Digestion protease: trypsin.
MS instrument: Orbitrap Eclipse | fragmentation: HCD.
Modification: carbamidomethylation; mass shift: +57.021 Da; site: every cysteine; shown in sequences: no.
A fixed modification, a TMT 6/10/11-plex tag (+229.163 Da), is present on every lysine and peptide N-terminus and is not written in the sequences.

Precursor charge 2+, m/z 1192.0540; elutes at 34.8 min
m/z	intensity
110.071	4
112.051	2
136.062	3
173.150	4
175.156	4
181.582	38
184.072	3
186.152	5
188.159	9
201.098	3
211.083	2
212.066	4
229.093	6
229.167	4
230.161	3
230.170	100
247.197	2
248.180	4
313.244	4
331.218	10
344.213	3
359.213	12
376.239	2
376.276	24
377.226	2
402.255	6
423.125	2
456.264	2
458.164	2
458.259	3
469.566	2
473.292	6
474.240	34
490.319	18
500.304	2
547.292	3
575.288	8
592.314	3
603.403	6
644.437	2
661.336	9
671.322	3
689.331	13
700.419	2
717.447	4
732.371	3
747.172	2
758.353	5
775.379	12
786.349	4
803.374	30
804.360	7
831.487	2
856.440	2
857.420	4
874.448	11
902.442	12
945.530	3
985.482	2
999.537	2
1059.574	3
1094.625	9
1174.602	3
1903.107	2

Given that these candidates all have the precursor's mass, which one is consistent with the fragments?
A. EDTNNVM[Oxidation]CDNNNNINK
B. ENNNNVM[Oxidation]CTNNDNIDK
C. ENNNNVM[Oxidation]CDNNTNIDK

It is A, EDTNNVM[Oxidation]CDNNNNINK. Matches (b and y ions) = 14 for A, 2 for B and 2 for C.

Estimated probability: 99%
Fragment ions: intact tag 230.170, a1 331.218, b1 359.213, y1 376.276, int DNNN 458.164, y2-NH3 473.292, b2 474.240, y2 490.319, a3 547.292, b3 575.288, y3 603.403, a4 661.336, b4-H2O 671.322, b4 689.331, y4-NH3 700.419, y4 717.447, a5 775.379, b5-NH3 786.349, b5 803.374, y5 831.487, a6 874.448, b6 902.442, y6 945.530, b7-CH4SO 985.482, y7 1059.574, y8 1174.602